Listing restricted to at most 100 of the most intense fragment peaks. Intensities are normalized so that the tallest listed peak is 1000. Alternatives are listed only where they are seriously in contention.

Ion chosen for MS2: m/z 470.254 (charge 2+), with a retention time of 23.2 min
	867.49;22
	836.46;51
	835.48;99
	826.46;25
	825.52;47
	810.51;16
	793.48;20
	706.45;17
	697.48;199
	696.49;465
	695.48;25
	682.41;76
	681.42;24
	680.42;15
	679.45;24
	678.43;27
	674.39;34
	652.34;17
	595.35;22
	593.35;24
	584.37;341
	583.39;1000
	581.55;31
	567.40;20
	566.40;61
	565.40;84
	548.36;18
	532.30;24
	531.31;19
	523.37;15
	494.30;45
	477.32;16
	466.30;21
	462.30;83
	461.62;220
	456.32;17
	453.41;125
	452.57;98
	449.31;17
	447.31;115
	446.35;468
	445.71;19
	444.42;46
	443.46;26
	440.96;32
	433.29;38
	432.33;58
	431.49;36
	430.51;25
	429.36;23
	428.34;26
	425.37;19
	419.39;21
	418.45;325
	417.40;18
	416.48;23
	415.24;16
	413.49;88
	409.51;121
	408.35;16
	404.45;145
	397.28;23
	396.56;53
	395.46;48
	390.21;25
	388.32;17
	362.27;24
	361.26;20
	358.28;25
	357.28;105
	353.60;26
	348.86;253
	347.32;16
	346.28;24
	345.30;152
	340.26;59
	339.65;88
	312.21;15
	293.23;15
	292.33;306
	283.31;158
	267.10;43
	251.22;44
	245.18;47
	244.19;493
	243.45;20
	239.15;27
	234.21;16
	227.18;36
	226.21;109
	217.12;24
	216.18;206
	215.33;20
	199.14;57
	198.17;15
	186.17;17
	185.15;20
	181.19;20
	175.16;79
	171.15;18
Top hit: NEIHTGIR - 99%
Modified residues: none
Molecular formula: C39H66N14O13
Monoisotopic mass: 938.4934 Da
Backbone bonds with an ion: 6 of 7
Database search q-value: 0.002
Precursor neutral mass: 938.493 Da
Order taken from the database: G6-I7
Assigned peaks: 175.16 -> y1 +R; 345.30 -> y3 +GI; 446.35 -> y4 +T; 583.39 -> y5 +H; 292.33 -> y5^2+; 696.49 -> y6 +I; 348.86 -> y6^2+; 825.52 -> y7 +E; 413.49 -> y7^2+; 244.19 -> b2 +NE; 357.28 -> b3 +I; 494.30 -> b4 +H; 595.35 -> b5 +T; 428.34 -> y4-H2O; 565.40 -> y5-H2O; 283.31 -> y5-H2O^2+; 678.43 -> y6-H2O; 404.45 -> y7-H2O^2+; 226.21 -> b2-H2O; 340.26 -> b3-NH3; 216.18 -> a2; 466.30 -> a4; 461.62 -> prec-H2O^2+; 358.28 -> b3 M+1; 447.31 -> y4 M+1; 584.37 -> y5 M+1; 697.48 -> y6 M+1; 826.46 -> y7 M+1

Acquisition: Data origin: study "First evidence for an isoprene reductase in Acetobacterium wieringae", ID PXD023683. The protease here was trypsin. These are HCD spectra acquired on Orbitrap Fusion Lumos. The fragment scans are low resolution (about ±0.5 m/z).